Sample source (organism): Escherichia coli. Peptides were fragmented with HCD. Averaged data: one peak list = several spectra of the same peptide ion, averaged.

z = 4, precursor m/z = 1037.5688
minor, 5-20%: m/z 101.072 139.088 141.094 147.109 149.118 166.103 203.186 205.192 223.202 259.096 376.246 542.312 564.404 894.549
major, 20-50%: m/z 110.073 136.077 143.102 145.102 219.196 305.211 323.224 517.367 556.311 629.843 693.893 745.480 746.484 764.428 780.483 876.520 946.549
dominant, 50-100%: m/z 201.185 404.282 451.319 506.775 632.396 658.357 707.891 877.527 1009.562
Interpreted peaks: 451.319 -> y1, 564.404 -> y2, 780.483 -> y4, 404.282 -> b1, 517.367 -> b2, 632.396 -> b3, 506.775 -> b6(2+), 556.311 -> b7(2+), 629.843 -> b8(2+), 658.357 -> b9(2+), 707.891 -> b10(2+), 764.428 -> b11(2+), 101.072 -> imm. Q, 110.073 -> imm. H, 136.077 -> imm. Y, 305.211 -> intact tag
Call: (+304.21)-VLDHQDVFGVLLQQVGTTGEIHDYTALISELK(+304.21) (confidence 0.90)
Modified residues: an iTRAQ 8-plex tag on the N-terminus and an iTRAQ 8-plex tag on K32
Calculated monoisotopic mass: 4146.2462 Da
Protein's organism: Escherichia coli
Order not shown by the fragments: H4-D6, L12-I28, S29-E30